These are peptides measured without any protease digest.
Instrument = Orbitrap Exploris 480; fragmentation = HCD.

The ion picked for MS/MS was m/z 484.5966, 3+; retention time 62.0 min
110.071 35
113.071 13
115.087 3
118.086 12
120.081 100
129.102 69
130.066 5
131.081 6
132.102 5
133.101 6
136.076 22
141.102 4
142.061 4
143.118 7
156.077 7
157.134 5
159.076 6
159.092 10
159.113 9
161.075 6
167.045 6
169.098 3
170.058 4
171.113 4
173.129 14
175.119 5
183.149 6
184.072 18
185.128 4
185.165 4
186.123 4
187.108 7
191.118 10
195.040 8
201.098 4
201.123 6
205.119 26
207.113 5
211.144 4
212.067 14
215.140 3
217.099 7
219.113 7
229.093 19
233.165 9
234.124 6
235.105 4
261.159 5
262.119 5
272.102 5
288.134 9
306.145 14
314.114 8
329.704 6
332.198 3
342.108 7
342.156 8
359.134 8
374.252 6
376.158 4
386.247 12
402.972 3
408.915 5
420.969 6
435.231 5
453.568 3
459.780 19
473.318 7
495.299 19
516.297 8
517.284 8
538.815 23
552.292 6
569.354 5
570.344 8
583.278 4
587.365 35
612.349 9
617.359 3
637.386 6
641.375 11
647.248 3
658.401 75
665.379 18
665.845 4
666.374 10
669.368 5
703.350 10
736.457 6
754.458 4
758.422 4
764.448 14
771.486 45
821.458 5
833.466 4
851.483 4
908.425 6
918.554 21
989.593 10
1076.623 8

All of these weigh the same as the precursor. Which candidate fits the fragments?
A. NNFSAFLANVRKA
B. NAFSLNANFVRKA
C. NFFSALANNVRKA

A, NNFSAFLANVRKA. Counting the matched b and y ions gives 17 for A, 3 for B and 5 for C.

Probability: 0.99
Marked peaks:
* 120.081 = imm F
* 131.081 = SA-28 internal
* 157.134 = LA-28 internal
* 159.076 = SA internal
* 185.128 = LA internal
* 191.118 = AF-28 internal
* 201.098 = a2
* 201.123 = y2-17
* 212.067 = b2-17
* 219.113 = AF internal
* 229.093 = b2
* 233.165 = FL-28 internal
* 234.124 = NF-28 internal
* 261.159 = FL internal
* 262.119 = NF internal
* 288.134 = FSA-18 internal
* 306.145 = FSA internal
* 329.704 = y6^2
* 332.198 = AFL internal
* 359.134 = b3-17
* 374.252 = y3
* 376.158 = b3
* 386.247 = y7^2
* 459.780 = y8^2
* 473.318 = y4
* 495.299 = y9^2
* 538.815 = y10^2
* 587.365 = y5
* 612.349 = y11^2
* 641.375 = y6-17
* 658.401 = y6
* 669.368 = y12^2
* 754.458 = y7-17
* 771.486 = y7
* 918.554 = y8
* 989.593 = y9
* 1076.623 = y10